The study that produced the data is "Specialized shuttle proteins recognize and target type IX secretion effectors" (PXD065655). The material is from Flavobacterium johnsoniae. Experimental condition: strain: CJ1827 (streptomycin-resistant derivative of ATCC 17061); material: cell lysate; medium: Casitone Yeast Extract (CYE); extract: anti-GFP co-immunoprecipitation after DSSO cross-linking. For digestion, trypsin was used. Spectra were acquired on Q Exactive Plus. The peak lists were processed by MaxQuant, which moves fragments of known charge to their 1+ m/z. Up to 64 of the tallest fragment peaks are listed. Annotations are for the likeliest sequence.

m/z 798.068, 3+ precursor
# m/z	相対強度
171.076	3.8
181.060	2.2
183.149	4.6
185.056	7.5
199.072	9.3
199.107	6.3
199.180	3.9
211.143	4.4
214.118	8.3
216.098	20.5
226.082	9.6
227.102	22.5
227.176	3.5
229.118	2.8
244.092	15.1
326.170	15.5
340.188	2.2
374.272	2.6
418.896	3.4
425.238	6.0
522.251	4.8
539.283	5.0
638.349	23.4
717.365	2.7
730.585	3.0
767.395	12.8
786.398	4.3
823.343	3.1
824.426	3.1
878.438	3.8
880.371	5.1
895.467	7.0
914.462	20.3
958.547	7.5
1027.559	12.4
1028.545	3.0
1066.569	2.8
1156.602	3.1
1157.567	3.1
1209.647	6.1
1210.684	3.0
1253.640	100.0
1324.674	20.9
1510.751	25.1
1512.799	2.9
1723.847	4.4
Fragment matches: 374.272: y3 +VKK, 767.395: y6 +YDD, 914.462: y7 +F, 1027.559: y8 +I, 1156.602: y9 +E, 1253.640: y10 +P, 1324.674: y11 +A, 1510.751: y12 +W, 1723.847: y14 +NV, 244.092: b2 +NE, 226.082: b2-H2O, 216.098: a2, 199.107: int(EP-CO), 214.118: int(VN), 227.102: int(EP), 229.118: int(EV), 326.170: int(PEV), 340.188: int(PEI), 425.238: int(PEVV), 539.283: int(PEVVN), 638.349: int(PEVVNV)
Best candidate: NEPEVVNVWAPEIFYDDVKK picked at isotope +1
Confidence in the match: confident
PTMs: none | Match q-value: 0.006 | Organism: Flavobacterium johnsoniae | Precursor neutral mass: 2391.182 Da (M+1 peak)